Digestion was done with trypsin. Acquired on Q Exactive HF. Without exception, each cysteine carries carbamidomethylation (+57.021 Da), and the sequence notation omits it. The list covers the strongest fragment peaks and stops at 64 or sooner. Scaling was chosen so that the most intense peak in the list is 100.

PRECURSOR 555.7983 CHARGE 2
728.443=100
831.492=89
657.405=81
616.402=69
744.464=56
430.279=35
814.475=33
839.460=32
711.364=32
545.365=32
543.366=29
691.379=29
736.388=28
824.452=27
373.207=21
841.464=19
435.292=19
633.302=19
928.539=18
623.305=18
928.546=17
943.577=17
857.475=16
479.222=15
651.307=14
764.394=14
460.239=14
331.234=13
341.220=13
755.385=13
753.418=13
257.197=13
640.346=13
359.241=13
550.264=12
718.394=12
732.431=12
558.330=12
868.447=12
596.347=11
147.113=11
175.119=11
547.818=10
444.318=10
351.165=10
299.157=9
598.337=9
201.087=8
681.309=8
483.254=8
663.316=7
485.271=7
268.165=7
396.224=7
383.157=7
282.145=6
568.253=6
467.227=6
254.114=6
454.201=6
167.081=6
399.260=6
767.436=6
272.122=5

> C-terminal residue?
Arginine, i.e. R.

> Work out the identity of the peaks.
175.119 y1 | 359.241 y3 | 430.279 y4 | 543.366 y5 | 657.405 y6 | 728.443 y7 | 254.114 b3 | 383.157 b4 | 663.316 b7-H2O | 272.122 int. AAE

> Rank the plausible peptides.
1. [Gln->pyro-Glu]-QAAEANLAALR, high

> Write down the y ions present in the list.
y1, y3, y4, y5, y6 and y7.

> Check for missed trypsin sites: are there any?
None were missed.

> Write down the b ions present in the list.
b3 and b4.